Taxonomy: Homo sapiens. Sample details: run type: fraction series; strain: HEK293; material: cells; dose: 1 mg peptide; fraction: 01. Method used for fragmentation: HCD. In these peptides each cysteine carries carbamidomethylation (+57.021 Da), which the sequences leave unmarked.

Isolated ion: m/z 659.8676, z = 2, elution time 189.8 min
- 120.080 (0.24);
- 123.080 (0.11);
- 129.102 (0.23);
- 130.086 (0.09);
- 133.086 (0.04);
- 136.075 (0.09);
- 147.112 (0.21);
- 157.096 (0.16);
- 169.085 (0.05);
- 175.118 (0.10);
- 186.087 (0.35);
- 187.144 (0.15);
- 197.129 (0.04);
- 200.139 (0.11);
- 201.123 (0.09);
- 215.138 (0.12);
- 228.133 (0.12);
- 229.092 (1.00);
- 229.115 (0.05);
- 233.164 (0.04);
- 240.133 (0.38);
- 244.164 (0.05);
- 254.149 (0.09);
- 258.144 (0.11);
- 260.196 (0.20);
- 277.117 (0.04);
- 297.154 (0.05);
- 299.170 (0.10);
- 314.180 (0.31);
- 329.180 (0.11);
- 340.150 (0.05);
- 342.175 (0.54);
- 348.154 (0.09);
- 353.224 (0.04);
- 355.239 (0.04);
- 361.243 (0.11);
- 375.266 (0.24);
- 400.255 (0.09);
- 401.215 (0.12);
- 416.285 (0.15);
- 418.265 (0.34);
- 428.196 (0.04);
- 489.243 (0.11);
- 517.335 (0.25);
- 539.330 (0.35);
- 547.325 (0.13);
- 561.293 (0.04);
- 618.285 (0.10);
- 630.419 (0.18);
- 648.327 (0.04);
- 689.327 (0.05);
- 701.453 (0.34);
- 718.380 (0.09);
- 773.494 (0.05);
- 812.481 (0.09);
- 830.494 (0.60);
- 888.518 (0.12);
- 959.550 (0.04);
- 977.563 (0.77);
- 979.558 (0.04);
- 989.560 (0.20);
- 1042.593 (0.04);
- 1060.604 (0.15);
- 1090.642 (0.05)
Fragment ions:
120.080 immonium F
129.102 y1-H2O
130.086 y1-NH3
147.112 y1
157.096 internal VG
187.144 internal TL-CO
197.129 internal TL-H2O
200.139 internal NL-CO
215.138 internal TL
228.133 internal NL
229.092 b2
240.133 internal VGT-H2O
258.144 internal VGT
260.196 y2
277.117 internal FE
314.180 a3
342.175 b3
348.154 internal FEA
361.243 y3
400.255 y4-H2O
418.265 y4
489.243 b4
517.335 y5
618.285 b5
630.419 y6
689.327 b6
701.453 y7
812.481 y8-H2O
830.494 y8
959.550 y9-H2O
977.563 y9
1090.642 y10
Best hit: [Carbamyl]-ANLFEALVGTLK
Conf.: very high, 99%
Formula: C60H99N15O18; Intensity explained: 69%; Bonds covered: 10 of 11